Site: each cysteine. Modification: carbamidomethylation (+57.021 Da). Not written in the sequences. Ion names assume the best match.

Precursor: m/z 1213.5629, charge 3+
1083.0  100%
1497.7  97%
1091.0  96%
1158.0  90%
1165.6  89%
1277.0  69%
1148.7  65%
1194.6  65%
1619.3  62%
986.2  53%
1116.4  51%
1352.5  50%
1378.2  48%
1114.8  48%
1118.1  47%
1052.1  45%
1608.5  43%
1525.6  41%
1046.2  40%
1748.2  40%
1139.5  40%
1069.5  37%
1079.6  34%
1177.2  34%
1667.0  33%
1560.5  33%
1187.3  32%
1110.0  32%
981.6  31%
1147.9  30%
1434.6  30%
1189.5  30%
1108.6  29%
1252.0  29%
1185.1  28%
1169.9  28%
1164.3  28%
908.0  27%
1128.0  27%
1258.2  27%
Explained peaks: no assignments
ID: none found

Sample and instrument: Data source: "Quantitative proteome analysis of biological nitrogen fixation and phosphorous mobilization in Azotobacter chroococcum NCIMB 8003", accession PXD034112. Sample conditions: organism: Azotobacter chroococcum; strain: NCIMB 8003; material: cells. Proteolytic enzyme: trypsin. Recorded with CID fragmentation (instrument: Orbitrap Fusion). Fragment masses are of low resolution, good to about 0.5 m/z.